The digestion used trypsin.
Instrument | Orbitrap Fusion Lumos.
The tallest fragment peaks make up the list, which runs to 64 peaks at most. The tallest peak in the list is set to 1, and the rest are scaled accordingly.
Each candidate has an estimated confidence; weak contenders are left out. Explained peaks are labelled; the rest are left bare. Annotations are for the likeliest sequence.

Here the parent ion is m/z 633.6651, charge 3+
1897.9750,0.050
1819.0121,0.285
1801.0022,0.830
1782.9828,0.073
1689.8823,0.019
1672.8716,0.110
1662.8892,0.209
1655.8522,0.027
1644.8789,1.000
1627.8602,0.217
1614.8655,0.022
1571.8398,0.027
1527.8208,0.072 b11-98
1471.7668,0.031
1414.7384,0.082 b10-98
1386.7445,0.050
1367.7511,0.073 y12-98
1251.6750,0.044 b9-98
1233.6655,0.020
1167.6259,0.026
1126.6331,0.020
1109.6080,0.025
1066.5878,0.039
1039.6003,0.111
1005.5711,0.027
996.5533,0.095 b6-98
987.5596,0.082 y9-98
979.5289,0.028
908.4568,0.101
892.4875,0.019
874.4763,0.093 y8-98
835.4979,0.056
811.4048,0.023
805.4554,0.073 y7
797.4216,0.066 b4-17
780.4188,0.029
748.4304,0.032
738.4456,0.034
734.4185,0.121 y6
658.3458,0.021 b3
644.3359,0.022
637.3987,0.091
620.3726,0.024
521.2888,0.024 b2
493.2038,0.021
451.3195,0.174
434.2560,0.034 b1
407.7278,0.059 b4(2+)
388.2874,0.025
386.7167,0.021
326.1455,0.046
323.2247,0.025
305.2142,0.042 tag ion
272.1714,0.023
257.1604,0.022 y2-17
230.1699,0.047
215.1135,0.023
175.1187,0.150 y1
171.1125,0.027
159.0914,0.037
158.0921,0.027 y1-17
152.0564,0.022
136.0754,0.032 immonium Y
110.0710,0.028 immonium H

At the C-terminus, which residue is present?
R, arginine.

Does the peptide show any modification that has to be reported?
Yes, specifically a TMTpro tag on the N-terminus and phosphorylation on S6.

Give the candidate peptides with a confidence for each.
[+304.2071]-ESHRLS[+79.9663]APSYLVR [secure]

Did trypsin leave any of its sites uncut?
1, located after R4.

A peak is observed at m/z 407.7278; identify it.
m/z 407.7278 is due to b4(2+), that is, the first 4 residues (ESHR), charge 2+.